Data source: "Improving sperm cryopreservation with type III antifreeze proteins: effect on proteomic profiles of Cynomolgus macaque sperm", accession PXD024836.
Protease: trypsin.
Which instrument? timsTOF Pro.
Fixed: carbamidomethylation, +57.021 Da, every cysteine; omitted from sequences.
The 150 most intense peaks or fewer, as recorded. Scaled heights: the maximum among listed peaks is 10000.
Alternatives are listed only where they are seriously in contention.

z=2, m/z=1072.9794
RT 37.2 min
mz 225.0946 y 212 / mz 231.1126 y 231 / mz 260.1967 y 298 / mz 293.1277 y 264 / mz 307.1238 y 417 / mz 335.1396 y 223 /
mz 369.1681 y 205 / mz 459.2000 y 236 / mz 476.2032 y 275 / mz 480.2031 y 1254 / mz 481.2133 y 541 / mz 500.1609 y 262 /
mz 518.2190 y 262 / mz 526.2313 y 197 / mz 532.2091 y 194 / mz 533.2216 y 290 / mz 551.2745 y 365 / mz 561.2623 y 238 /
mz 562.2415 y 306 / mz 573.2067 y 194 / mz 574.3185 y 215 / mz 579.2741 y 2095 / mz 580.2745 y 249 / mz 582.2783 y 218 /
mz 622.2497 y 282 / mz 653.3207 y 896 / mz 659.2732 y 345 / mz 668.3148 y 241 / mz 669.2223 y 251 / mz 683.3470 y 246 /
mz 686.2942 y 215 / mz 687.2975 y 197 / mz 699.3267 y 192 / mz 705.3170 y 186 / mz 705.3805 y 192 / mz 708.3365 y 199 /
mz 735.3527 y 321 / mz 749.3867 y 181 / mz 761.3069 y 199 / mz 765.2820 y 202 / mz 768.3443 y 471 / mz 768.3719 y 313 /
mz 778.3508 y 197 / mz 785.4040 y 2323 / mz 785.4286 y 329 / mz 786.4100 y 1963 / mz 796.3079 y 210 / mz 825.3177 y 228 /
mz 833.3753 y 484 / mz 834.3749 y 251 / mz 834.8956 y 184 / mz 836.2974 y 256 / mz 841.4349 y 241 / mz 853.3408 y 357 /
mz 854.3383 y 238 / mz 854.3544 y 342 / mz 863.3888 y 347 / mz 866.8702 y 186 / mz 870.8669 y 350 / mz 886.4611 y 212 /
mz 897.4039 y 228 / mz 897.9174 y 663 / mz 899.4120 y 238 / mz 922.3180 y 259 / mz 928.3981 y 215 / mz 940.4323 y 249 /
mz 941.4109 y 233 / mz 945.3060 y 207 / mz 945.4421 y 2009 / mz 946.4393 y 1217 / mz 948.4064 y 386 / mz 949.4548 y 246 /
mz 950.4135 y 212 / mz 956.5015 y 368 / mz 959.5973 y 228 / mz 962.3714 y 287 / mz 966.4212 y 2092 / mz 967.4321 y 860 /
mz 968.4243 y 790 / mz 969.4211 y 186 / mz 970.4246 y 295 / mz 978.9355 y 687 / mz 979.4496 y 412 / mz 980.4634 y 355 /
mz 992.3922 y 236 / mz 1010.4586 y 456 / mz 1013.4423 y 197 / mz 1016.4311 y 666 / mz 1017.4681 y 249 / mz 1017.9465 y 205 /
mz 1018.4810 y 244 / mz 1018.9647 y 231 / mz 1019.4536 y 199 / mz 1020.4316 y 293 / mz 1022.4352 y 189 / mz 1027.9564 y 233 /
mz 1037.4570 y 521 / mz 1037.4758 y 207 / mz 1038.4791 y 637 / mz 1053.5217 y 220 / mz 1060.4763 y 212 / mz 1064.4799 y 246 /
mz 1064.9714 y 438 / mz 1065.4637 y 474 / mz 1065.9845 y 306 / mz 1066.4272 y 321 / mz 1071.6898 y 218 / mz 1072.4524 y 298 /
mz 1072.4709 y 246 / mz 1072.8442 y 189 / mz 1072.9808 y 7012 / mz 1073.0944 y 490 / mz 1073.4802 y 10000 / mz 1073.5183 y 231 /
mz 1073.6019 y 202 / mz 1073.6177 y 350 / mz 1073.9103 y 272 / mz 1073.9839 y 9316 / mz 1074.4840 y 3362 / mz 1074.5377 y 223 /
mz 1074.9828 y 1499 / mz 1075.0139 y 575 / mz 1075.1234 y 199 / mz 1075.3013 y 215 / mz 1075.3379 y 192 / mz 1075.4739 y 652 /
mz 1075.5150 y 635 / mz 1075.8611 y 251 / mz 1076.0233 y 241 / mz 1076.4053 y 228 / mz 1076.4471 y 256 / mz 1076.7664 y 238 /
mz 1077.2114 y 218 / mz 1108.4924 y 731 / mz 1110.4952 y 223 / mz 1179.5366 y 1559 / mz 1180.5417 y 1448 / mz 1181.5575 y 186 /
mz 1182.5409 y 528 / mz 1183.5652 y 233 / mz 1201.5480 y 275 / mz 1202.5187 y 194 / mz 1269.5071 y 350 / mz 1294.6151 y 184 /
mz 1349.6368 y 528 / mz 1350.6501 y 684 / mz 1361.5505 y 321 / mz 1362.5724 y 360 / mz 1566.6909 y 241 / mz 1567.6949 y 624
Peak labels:
mz,ion
260.1967,y2
574.3185,y5
785.4040,y7
945.4421,y8
1108.4924,y9
1179.5366,y10
1349.6368,y12
1566.6909,y14
833.3753,y15++
897.4039,y16++
978.9355,y17++
480.2031,b4
579.2741,b5
796.3079,b7
853.3408,b8
966.4212,b9
1037.4758,b10
768.3719,y7-NH3
928.3981,y8-NH3
970.4246,y17-NH3++
561.2623,b5-H2O
562.2415,b5-NH3
948.4064,b9-H2O
1019.4536,b10-H2O
1020.4316,b10-NH3
551.2745,a5
1064.4799,precursor-NH3++
1072.9808,precursor++
580.2745,b5 isotope
786.4100,y7 isotope
854.3383,b8 isotope
946.4393,y8 isotope
967.4321,b9 isotope
1073.4802,precursor++ isotope
1180.5417,y10 isotope
1350.6501,y12 isotope
Ranked matches: {"STYQVGCGIAYCPNQDALK": "99%"}
Modifications: only the fixed ones | Mass error: -10.5 ppm | Explained intensity: 47% | Bonds covered: 12 of 18 | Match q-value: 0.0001 | Observed mass: 2143.944 Da | Order not shown by the fragments: S1-T2, G6-C7, P13-N14, Q15-A17, L18-K19